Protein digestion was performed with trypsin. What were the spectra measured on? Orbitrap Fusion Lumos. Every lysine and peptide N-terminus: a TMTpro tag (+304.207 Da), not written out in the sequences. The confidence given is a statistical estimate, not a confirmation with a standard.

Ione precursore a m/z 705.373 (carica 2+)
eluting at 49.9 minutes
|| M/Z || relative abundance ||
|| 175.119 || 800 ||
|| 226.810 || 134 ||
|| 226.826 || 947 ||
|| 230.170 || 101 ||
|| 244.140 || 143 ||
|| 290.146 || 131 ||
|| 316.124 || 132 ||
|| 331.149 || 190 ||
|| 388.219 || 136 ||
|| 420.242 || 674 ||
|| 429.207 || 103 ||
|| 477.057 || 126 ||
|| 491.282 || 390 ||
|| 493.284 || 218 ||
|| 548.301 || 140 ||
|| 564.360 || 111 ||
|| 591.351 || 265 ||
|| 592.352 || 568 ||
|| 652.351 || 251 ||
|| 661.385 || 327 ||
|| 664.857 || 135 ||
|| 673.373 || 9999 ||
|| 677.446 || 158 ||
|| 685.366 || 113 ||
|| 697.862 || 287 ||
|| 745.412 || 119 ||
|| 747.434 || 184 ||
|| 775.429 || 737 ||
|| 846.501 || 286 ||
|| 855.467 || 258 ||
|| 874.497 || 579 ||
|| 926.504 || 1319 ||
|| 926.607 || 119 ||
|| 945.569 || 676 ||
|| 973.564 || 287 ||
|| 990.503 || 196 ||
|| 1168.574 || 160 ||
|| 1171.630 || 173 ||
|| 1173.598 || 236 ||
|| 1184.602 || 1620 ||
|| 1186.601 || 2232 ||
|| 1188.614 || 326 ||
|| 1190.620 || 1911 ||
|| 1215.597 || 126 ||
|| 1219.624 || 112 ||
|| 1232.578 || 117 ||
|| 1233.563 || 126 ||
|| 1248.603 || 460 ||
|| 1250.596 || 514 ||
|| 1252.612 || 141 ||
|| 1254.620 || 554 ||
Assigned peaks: [(175.12, "y_1"), (290.15, "y_2"), (420.24, "b_1"), (491.28, "b_2"), (548.30, "b_3"), (661.39, "b_4"), (673.37, "parent-CH4SO(2+)"), (685.37, "y_6-CH4SO"), (747.43, "a_5"), (775.43, "b_5"), (846.50, "a_6"), (855.47, "y_8-CH4SO"), (874.50, "b_6"), (926.50, "y_9-CH4SO"), (945.57, "a_7"), (973.56, "b_7"), (990.50, "y_9"), (1171.63, "b_9-CH4SO")]
Putative peptide: DAGLNVVM[+15.9949]DR
Assignment confidence: 90%
Mods: oxidation on M8 | Formula: C52[13C]7H101N15[15N]2O20S | Calculated mass: 1408.7305 Da | Matched intensity: 57% | Bond coverage: 9 of 9 | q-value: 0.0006 | Precursor neutral mass: 1408.731 Da | Order taken from the database: none